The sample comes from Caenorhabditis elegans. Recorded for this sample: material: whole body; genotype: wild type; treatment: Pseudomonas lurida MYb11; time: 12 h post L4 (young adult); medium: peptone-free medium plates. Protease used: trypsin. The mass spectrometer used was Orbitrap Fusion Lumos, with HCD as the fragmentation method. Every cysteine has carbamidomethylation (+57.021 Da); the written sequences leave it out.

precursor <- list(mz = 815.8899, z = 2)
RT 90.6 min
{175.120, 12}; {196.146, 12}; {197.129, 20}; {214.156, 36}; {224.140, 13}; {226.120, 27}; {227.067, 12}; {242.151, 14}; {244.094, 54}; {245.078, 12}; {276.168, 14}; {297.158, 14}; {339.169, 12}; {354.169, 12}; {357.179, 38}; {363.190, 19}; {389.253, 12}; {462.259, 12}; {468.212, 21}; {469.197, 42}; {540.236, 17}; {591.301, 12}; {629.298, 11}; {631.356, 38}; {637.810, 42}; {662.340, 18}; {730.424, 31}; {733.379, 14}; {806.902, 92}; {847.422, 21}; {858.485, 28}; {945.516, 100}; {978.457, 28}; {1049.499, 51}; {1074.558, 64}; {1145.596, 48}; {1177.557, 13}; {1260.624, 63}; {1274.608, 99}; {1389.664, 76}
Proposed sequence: QDLPQAMNAAEVTDK [99%]
Molecular formula: C67H111N19O26S
Intensity explained: 37%
Bond coverage: 11 of 14
Source protein: ADP-ribosylation factor 1-like 2 (arf-1, Q10943)
Position in protein: 128-142
Organism: Caenorhabditis elegans
Fragment ions: {"y3": 363.190, "y4": 462.259, "y5": 591.301, "y6": 662.340, "y7": 733.379, "y8": 847.422, "y9": 978.457, "y10": 1049.499, "y11": 1177.557, "y12": 1274.608, "y12^2+": 637.810, "b2": 244.094, "b3": 357.179, "y12-17^2+": 629.298, "b2-17": 227.067, "b3-18": 339.169, "int(PQA)": 297.158}
Probable co-eluting peptide: QLEDAESQVNQLTR (2+), giving y1 175.120, b2 242.151, y2 276.168, y3 389.253, y5 631.356, y6 730.424, y7 858.485, y8 945.516, y9 1074.558, y10 1145.596, y11 1260.624, y12 1389.664